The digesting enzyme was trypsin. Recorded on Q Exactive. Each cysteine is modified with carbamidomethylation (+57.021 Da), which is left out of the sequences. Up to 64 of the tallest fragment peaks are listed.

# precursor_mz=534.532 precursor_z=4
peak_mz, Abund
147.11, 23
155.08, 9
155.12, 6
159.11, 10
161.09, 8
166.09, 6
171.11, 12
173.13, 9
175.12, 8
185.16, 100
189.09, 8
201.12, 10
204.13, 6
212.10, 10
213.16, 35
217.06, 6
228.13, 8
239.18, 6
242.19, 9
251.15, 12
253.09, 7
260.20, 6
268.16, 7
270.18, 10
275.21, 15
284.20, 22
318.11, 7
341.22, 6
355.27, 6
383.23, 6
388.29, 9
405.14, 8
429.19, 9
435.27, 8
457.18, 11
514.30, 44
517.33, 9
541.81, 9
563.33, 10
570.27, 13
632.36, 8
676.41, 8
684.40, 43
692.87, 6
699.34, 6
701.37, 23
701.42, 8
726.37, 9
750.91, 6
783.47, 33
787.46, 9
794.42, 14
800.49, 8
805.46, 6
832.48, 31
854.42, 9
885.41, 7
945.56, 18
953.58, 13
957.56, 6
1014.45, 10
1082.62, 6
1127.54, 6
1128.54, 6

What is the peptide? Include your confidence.
VLSTM[Oxidation]SVGFDHLSLDELKK [very strong]

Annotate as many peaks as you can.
{"y1": 147.11, "a2": 185.16, "b2": 213.16, "y2": 275.21, "b4-H2O": 383.23, "y3": 388.29, "int(GFDH)": 457.18, "y4": 517.33, "y9²⁺": 541.81, "y5": 632.36, "y12²⁺": 701.37, "y13²⁺": 750.91, "y14²⁺": 794.42, "y7": 832.48, "y8": 945.56, "y9": 1082.62}
Likely also present: IGIVGLPNVGK, 2+, precursor 533.84. Ions: b2 171.11, y2 204.13, b3 284.20, y5 514.30, y7 684.40, y8 783.47, y10 953.58